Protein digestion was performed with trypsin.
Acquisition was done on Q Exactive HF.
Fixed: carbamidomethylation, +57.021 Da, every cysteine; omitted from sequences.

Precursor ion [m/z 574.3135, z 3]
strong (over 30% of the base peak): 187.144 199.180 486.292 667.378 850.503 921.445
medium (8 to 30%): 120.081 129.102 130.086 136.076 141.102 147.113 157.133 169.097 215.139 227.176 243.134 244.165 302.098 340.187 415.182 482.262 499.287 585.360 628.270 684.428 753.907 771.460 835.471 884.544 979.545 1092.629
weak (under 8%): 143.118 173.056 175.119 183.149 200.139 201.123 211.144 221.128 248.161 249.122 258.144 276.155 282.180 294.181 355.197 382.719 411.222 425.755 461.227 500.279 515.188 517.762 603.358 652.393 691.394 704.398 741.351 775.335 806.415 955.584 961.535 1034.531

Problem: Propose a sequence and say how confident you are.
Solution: TIGDELLEPTKIYTK
Certainty: fairly high
Competing matches: nothing close

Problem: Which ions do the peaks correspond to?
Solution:
  129.102 y1-H2O
  130.086 y1-NH3
  136.076 imm Y
  147.113 y1
  187.144 a2
  215.139 b2
  244.165 a3
  248.161 y2
  302.098 internal-GDE
  340.187 internal-LEP
  411.222 y3
  415.182 internal-IGDE
  425.755 y7^2
  603.358 y10^2
  704.398 internal-PTKIYT
  753.907 y13^2
  850.503 y7
  961.535 y8-H2O
  979.545 y8
  1092.629 y9

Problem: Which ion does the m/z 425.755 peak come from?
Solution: At m/z 425.755: y7^2, corresponding to the last 7 residues (PTKIYTK), charge 2+.